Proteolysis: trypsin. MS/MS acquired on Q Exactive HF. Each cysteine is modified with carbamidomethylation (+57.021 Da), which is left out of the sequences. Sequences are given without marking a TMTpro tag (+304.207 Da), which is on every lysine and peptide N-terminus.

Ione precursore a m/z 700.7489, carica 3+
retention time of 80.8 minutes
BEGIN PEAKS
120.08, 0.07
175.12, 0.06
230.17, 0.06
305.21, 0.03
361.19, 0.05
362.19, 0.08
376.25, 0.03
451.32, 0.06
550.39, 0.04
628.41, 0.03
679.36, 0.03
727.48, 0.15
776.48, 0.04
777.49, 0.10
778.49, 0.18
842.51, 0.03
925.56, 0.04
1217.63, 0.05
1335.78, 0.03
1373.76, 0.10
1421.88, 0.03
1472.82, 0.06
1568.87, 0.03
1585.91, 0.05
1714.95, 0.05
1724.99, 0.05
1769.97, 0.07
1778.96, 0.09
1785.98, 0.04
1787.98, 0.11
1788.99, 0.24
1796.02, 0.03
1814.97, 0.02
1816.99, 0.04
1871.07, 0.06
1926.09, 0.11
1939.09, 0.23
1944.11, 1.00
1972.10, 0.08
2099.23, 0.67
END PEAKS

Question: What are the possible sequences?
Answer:
  ASSEFKDVLLNLR (99%)

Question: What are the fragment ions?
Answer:
727.48: y6
1373.76: b7
120.08: imm. F
1472.82: b8
175.12: y1
1724.99: y12
1585.91: b9
842.51: y7
376.25: b1
1421.88: y9
1796.02: b11-NH3
628.41: y5
679.36: b4
305.21: intact tag

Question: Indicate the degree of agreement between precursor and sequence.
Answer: The m/z should be 700.7485 in theory, so the error is +0.6 ppm.

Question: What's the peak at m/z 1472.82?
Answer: The annotation at m/z 1472.82 is b8, which stands for the first 8 residues (ASSEFKDV), charge 1+.

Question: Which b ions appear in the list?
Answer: b1, b4, b7, b8 and b9.

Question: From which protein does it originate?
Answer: Wolframin ER transmembrane glycoprotein (Wfs1, E9PT53), residues 859 to 871.